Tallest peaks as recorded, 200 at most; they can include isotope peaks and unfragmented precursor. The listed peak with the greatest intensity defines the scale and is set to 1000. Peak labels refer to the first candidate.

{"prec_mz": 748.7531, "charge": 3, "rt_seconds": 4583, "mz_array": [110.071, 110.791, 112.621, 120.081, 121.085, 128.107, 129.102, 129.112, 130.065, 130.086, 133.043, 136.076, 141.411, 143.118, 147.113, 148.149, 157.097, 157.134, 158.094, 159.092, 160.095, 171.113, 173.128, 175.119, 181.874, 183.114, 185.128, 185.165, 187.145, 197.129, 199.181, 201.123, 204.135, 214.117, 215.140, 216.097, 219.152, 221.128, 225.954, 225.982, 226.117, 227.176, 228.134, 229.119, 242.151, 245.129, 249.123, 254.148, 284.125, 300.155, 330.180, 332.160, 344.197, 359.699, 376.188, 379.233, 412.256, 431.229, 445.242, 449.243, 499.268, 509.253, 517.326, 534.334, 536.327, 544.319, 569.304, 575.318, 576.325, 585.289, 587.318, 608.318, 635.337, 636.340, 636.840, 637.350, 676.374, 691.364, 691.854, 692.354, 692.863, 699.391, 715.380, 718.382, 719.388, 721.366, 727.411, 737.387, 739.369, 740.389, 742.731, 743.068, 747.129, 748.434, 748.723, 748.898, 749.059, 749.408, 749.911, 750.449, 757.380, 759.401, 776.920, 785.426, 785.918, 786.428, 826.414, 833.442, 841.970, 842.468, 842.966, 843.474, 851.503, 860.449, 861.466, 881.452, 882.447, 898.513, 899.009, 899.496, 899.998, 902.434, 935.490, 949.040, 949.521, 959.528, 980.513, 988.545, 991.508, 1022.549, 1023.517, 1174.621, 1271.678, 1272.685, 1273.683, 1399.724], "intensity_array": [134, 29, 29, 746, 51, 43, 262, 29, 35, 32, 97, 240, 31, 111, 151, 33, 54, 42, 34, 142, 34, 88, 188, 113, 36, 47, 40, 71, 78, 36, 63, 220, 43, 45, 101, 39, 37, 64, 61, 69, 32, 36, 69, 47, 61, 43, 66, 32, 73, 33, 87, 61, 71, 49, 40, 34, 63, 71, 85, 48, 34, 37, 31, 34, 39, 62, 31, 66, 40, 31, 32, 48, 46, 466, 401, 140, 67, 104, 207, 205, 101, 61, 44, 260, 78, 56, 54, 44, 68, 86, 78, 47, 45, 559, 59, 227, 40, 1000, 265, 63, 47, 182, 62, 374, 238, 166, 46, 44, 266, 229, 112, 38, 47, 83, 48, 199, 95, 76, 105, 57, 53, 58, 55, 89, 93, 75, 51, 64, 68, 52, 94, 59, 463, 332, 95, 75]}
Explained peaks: 175.119 (y1 +R), 536.327 (y4 +FTL), 750.449 (y6 +LT), 851.503 (y7 +T), 988.545 (y8 +H), 1174.621 (y10 +GE), 1271.678 (y11 +P), 636.340 (y11^2), 1399.724 (y12 +Q), 785.426 (y14^2 +GL), 841.970 (y15^2 +L), 898.513 (y16^2 +L), 949.040 (y17^2 +T), 1022.549 (y18^2 +F), 201.123 (b2 +VT), 449.243 (b4 +FT), 158.094 (y1-NH3), 691.364 (y12-H2O^2), 691.854 (y12-NH3^2), 776.920 (y14-NH3^2), 833.442 (y15-NH3^2), 183.114 (b2-H2O), 330.180 (b3-H2O), 431.229 (b4-H2O), 544.319 (b5-H2O), 173.128 (a2), 143.118 (internal LG-CO), 171.113 (internal LG), 187.145 (internal TL-CO), 197.129 (internal TL-H2O), 199.181 (internal LL-CO), 215.140 (internal TL), 221.128 (internal TF-CO), 226.117 (internal QP), 227.176 (internal LL), 242.151 (internal LQ), 249.123 (internal TF), 284.125 (internal PGE), 412.256 (internal LGLQ), 110.071 (imm H), 120.081 (imm F), 121.085 (imm F M+1), 636.840 (y11^2 M+1), 692.354 (y12-NH3^2 M+1), 842.468 (y15^2 M+1), 842.966 (y15^2 M+2), 843.474 (y15^2 M+3), 899.009 (y16^2 M+1), 1272.685 (y11 M+1), 1273.683 (y11 M+2)
Interpretation: VTFTLLGLQPGEHTLTFTLR
Confidence: 0.99
Share of listed intensity explained: 46%
Neutral mass: 2243.237 Da
Order taken from the database: V1-T2, G7-L8, G11-E12, L15-T16, F17-L19

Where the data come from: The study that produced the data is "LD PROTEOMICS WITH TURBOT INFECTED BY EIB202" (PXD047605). Organism of origin: Scophthalmus maximus. The digesting enzyme was trypsin. Spectra were recorded on Q Exactive HF using HCD fragmentation.